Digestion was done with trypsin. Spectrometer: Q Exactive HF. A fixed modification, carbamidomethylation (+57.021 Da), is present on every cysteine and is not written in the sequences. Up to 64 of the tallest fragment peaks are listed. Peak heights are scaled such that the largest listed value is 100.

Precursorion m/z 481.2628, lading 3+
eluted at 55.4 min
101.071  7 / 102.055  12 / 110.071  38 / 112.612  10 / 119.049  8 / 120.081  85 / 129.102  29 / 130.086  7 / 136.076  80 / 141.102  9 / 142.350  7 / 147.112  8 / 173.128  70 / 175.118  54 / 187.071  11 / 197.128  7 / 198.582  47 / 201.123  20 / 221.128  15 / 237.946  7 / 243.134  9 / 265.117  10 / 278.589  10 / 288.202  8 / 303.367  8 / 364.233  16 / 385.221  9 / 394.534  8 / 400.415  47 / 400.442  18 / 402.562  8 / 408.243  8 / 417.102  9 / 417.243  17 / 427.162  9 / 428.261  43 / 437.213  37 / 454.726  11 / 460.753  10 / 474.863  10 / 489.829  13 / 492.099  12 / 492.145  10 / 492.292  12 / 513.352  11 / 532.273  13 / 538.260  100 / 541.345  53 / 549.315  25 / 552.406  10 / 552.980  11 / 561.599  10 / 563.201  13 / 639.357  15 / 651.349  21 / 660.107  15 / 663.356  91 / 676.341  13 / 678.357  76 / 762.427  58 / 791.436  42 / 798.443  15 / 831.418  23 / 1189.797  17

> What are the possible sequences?
ILHAGGEIITFDR
Certainty: high

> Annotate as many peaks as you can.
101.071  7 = none / 102.055  12 = imm. E / 110.071  38 = imm. H / 112.612  10 = none / 119.049  8 = none / 120.081  85 = imm. F / 129.102  29 = none / 130.086  7 = none / 136.076  80 = none / 141.102  9 = none / 142.350  7 = none / 147.112  8 = none / 173.128  70 = none / 175.118  54 = y_1 / 187.071  11 = none / 197.128  7 = none / 198.582  47 = none / 201.123  20 = none / 221.128  15 = none / 237.946  7 = none / 243.134  9 = none / 265.117  10 = none / 278.589  10 = none / 288.202  8 = none / 303.367  8 = none / 364.233  16 = b_3 / 385.221  9 = none / 394.534  8 = none / 400.415  47 = none / 400.442  18 = none / 402.562  8 = none / 408.243  8 = none / 417.102  9 = none / 417.243  17 = none / 427.162  9 = none / 428.261  43 = none / 437.213  37 = y_3 / 454.726  11 = none / 460.753  10 = none / 474.863  10 = none / 489.829  13 = none / 492.099  12 = none / 492.145  10 = none / 492.292  12 = b_5 / 513.352  11 = none / 532.273  13 = none / 538.260  100 = y_4 / 541.345  53 = none / 549.315  25 = b_6 / 552.406  10 = none / 552.980  11 = none / 561.599  10 = none / 563.201  13 = none / 639.357  15 = none / 651.349  21 = y_5 / 660.107  15 = none / 663.356  91 = none / 676.341  13 = none / 678.357  76 = b_7 / 762.427  58 = none / 791.436  42 = b_8 / 798.443  15 = none / 831.418  23 = none / 1189.797  17 = none

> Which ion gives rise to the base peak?
m/z 538.260 is due to y_4, that is, the last 4 residues (TFDR), charge 1+.

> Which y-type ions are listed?
y1, y3, y4 and y5.